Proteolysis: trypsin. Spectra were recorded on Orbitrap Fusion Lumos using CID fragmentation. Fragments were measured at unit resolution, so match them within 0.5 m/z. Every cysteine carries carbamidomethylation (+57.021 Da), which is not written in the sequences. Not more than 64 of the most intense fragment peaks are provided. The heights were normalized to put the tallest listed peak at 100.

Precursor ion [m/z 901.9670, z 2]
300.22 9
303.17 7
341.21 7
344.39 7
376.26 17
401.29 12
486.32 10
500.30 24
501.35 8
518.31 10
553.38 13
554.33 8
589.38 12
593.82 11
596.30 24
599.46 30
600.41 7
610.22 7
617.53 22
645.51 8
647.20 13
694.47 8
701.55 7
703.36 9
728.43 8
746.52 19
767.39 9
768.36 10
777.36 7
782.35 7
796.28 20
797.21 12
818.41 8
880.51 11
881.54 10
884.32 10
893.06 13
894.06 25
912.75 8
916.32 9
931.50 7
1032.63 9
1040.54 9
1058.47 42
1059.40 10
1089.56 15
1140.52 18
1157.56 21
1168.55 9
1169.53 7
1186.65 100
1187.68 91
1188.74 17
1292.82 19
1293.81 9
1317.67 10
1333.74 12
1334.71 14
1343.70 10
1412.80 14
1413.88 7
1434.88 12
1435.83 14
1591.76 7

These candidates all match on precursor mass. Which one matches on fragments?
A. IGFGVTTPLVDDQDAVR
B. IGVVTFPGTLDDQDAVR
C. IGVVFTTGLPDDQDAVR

The answer is B.

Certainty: 0.99
What each peak is:
mz,ion
341.21,a4
589.38,a6
593.82,y11^2
599.46,b6-18
617.53,b6
703.36,y6
767.39,y14^2
818.41,y7
893.06,prec-18^2
931.50,y8
1032.63,y9
1089.56,y10
1186.65,y11
1187.68,y11 13C
1333.74,y12
1343.70,b13
1434.88,y13